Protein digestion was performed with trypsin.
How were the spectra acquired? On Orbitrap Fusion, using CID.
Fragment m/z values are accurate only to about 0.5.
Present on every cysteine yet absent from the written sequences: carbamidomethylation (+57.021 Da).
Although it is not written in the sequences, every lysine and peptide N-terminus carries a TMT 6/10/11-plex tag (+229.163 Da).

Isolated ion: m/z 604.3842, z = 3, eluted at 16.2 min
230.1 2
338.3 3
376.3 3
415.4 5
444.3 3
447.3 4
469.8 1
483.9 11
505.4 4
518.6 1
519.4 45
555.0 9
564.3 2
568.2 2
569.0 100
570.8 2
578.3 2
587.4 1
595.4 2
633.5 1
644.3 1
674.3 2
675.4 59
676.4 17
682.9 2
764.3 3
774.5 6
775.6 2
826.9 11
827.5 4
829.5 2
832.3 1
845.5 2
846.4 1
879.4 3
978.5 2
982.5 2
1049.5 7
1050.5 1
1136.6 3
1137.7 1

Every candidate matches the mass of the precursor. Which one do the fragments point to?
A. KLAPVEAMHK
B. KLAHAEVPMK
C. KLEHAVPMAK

C, peptide KLEHAVPMAK.

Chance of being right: 99%
Peak labels:
b6++: 569.0
y4: 675.4
b5++: 519.4
y4 M+1: 676.4
b4++: 483.9
y5: 774.5
b3++: 415.4
y2: 447.3
b6: 1136.6
y4++: 338.3
y1: 376.3
y6: 845.5
b3: 829.5
y3: 578.3
y7: 982.5
y5 M+1: 775.6
y6 M+1: 846.4
b6 M+1: 1137.7
b1: 587.4